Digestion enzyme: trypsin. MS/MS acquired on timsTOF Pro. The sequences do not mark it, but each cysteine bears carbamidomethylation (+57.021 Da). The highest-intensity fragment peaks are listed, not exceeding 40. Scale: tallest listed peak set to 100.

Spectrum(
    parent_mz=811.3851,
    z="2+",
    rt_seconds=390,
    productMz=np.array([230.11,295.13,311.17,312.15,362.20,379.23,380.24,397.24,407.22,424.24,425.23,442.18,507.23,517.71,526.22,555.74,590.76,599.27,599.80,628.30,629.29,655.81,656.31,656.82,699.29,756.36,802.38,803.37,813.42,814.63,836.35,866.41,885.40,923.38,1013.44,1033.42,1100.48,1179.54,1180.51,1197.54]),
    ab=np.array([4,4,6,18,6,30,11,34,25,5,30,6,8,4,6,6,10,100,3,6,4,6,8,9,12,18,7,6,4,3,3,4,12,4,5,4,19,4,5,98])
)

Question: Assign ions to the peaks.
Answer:
  362.20 y3 +SQK
  628.30 y5 +EH
  756.36 y6 +Q
  885.40 y7 +E
  1013.44 y8 +Q
  507.23 y8++
  1100.48 y9 +S
  1197.54 y10 +P
  599.27 y10++
  655.81 y11++ +I
  312.15 b3 +(pyro)-QVT
  425.23 b4 +I
  866.41 b8
  1179.54 y10-H2O
  1180.51 y10-NH3
  590.76 y10-NH3++
  407.22 b4-H2O
  397.24 a4
  802.38 precursor-H2O++
  442.18 int PSQE
  699.29 int PSQEQE
  656.31 y11++ iso1
  656.82 y11++ iso2

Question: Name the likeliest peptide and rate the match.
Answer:
1) (pyro)-QVTIPSQEQEHSQK: secure, 99%

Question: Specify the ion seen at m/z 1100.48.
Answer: The identity of the m/z 1100.48 peak is y9: the last 9 residues (SQEQEHSQK), charge 1+.

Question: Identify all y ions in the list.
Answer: y3, y5, y6, y7, y8, y9, y10 and y11.